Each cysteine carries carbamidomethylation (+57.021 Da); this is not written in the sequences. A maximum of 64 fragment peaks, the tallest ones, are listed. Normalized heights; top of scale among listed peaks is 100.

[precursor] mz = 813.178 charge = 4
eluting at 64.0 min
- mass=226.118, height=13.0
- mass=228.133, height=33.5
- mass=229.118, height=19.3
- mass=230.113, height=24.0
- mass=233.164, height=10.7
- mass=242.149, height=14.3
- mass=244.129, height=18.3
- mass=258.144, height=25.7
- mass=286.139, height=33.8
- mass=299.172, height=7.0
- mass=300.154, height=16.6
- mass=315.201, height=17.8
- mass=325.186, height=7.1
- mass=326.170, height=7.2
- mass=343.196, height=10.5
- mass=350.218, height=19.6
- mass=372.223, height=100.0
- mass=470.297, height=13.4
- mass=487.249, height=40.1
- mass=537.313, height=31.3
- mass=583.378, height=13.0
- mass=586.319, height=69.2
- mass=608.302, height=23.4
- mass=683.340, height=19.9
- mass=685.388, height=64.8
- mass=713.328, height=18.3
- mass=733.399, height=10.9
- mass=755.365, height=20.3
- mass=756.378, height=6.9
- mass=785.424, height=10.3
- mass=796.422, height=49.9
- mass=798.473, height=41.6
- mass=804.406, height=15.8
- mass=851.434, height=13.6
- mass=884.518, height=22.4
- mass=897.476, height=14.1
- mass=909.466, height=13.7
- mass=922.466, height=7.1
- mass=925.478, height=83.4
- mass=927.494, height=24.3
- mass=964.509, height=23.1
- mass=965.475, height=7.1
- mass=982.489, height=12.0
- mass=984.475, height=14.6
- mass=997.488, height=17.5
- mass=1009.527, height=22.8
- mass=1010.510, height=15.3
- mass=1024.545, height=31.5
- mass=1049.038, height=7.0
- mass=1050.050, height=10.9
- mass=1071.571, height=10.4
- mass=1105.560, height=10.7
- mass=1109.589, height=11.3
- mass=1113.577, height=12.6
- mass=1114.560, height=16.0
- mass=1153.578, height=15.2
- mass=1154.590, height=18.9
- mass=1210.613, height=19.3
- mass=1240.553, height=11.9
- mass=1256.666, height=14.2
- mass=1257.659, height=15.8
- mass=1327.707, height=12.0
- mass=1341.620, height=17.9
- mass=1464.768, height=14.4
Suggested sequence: VLHEEFGIVEGLM[Oxidation]TTIHAGTATQLVVDGPAK (99%)
PTMs: oxidation on M13 | Explained intensity: 60% | Backbone bonds with an ion: 16 of 30 | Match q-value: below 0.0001 | Protein match: Glyceraldehyde-3-phosphate dehydrogenase (GapC2, Q9M7R3) | Protein positions: 161-191 | Neutral mass: 3248.683 Da | Stretches of unproven order: V1-H3, G7-I8, L12-I16, G19-Q23, P29-K31
Matched peaks:
- mass=226.118, height=13.0 (int. GPA)
- mass=228.133, height=33.5 (none)
- mass=229.118, height=19.3 (int. VE)
- mass=230.113, height=24.0 (int. TQ)
- mass=233.164, height=10.7 (none)
- mass=242.149, height=14.3 (int. QL)
- mass=244.129, height=18.3 (y5++)
- mass=258.144, height=25.7 (none)
- mass=286.139, height=33.8 (int. VEG)
- mass=299.172, height=7.0 (none)
- mass=300.154, height=16.6 (int. EGL)
- mass=315.201, height=17.8 (y3)
- mass=325.186, height=7.1 (none)
- mass=326.170, height=7.2 (none)
- mass=343.196, height=10.5 (y7++)
- mass=350.218, height=19.6 (b3)
- mass=372.223, height=100.0 (y4)
- mass=470.297, height=13.4 (none)
- mass=487.249, height=40.1 (y5)
- mass=537.313, height=31.3 (none)
- mass=583.378, height=13.0 (none)
- mass=586.319, height=69.2 (y6)
- mass=608.302, height=23.4 (b5)
- mass=683.340, height=19.9 (none)
- mass=685.388, height=64.8 (y7)
- mass=713.328, height=18.3 (none)
- mass=733.399, height=10.9 (none)
- mass=755.365, height=20.3 (b6)
- mass=756.378, height=6.9 (none)
- mass=785.424, height=10.3 (none)
- mass=796.422, height=49.9 (none)
- mass=798.473, height=41.6 (y8)
- mass=804.406, height=15.8 (none)
- mass=851.434, height=13.6 (none)
- mass=884.518, height=22.4 (none)
- mass=897.476, height=14.1 (a8)
- mass=909.466, height=13.7 (none)
- mass=922.466, height=7.1 (none)
- mass=925.478, height=83.4 (b8)
- mass=927.494, height=24.3 (none)
- mass=964.509, height=23.1 (none)
- mass=965.475, height=7.1 (none)
- mass=982.489, height=12.0 (none)
- mass=984.475, height=14.6 (none)
- mass=997.488, height=17.5 (b18++)
- mass=1009.527, height=22.8 (none)
- mass=1010.510, height=15.3 (none)
- mass=1024.545, height=31.5 (b9)
- mass=1049.038, height=7.0 (y21++)
- mass=1050.050, height=10.9 (none)
- mass=1071.571, height=10.4 (none)
- mass=1105.560, height=10.7 (none)
- mass=1109.589, height=11.3 (none)
- mass=1113.577, height=12.6 (y22++)
- mass=1114.560, height=16.0 (none)
- mass=1153.578, height=15.2 (b10)
- mass=1154.590, height=18.9 (y23-NH3++)
- mass=1210.613, height=19.3 (b11)
- mass=1240.553, height=11.9 (none)
- mass=1256.666, height=14.2 (y13)
- mass=1257.659, height=15.8 (y13 isotope)
- mass=1327.707, height=12.0 (y14)
- mass=1341.620, height=17.9 (none)
- mass=1464.768, height=14.4 (y15)

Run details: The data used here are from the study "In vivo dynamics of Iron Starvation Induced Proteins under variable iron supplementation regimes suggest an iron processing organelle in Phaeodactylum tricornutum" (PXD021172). The sample was taken from Phaeodactylum tricornutum. The sample: material: cells. Proteins were subjected to digestion with trypsin. Instrument: Q Exactive Plus.